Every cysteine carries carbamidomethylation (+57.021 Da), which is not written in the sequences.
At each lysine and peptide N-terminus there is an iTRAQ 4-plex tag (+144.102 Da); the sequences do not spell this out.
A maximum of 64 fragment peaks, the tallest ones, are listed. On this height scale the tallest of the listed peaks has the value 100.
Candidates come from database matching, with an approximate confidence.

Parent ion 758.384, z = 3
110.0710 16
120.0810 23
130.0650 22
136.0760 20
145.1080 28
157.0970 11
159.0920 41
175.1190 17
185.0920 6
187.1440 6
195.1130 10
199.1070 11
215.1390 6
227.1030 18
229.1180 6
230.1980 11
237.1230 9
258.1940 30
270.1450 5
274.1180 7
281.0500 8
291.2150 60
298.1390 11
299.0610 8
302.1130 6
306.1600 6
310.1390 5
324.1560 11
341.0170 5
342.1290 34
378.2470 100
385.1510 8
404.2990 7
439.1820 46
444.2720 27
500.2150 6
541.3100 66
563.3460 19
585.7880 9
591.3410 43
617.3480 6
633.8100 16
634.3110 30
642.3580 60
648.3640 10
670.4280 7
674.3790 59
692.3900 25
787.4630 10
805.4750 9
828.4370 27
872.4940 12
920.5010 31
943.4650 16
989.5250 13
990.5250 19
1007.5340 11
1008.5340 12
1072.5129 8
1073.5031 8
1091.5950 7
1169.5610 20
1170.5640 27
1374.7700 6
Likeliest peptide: LWFTLDSPPEDWTYSK - firm
Formula: C103[13C]6H153N21[15N]2O30 | Calculated monoisotopic mass: 2272.1296 Da | Bond coverage: 15 of 15 | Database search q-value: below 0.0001 | Protein match: NADH-cytochrome b5 reductase 1 (Cyb5r1, Q9DB73) | Protein positions: 239-254
Peaks accounted for:
mz,ion
120.0810,immonium F
136.0760,immonium Y
145.1080,cleaved tag
157.0970,int SP-CO
159.0920,immonium W
185.0920,int SP
187.1440,int TL-CO
195.1130,int PP
199.1070,int PE-CO
215.1390,int TL
227.1030,int PE
229.1180,int LD
230.1980,a1
258.1940,b1
274.1180,int DW-CO
291.2150,y1
302.1130,int DW
324.1560,int PPE
342.1290,int PED
378.2470,y2
439.1820,int PPED
444.2720,b2
541.3100,y3
563.3460,a3
591.3410,b3
633.8100,y9 2+
642.3580,y4
674.3790,b4-H2O
692.3900,b4
787.4630,b5-H2O
805.4750,b5
828.4370,y5
920.5010,b6
943.4650,y6
989.5250,b7-H2O
1007.5340,b7
1008.5340,b7 iso1
1072.5129,y7
1169.5610,y8
1170.5640,y8 iso1

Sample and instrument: This sample is of Mus musculus origin. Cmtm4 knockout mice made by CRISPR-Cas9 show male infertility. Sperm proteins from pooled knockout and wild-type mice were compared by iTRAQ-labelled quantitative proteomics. The protease here was trypsin. For these measurements the instrument was Q Exactive.